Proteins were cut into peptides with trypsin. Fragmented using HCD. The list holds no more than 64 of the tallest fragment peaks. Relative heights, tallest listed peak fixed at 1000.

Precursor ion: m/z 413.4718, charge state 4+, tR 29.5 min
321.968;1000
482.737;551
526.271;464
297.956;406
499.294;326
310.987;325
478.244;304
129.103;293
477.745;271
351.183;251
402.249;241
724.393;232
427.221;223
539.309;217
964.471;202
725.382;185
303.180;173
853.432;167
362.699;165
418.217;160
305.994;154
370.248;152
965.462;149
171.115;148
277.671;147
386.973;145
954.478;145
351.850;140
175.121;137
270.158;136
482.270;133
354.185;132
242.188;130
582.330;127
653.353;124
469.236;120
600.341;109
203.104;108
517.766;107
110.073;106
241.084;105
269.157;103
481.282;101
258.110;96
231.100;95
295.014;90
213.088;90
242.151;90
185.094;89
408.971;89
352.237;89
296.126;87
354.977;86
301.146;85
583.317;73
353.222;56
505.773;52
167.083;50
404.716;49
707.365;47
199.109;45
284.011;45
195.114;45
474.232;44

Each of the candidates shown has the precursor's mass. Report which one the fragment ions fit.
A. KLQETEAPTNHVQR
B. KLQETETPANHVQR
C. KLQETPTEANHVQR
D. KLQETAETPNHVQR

KLQETPTEANHVQR, candidate C.

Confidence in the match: very strong
Ions assigned:
110.07 → imm. H
171.12 → internal TP-CO
175.12 → y1
199.11 → internal TP
203.10 → internal ET-CO
213.09 → internal ET-H2O
231.10 → internal ET
242.15 → internal LQ
242.19 → b2
258.11 → internal QE
270.16 → y4++
303.18 → y2
351.18 → y9+++
352.24 → b3-H2O
353.22 → b3-NH3
354.19 → y6-NH3++
362.70 → y6++
370.25 → b3
402.25 → y3
408.97 → prec-H2O++++
418.22 → y7-H2O++
427.22 → y7++
469.24 → y8-NH3++
477.75 → y8++
478.24 → y8++ M+1
481.28 → b4-H2O
482.27 → b4-NH3
499.29 → b4
526.27 → y9++
539.31 → y4
582.33 → b5-H2O
583.32 → b5-NH3
600.34 → b5
653.35 → y5
707.37 → y6-NH3
724.39 → y6
853.43 → y7
954.48 → y8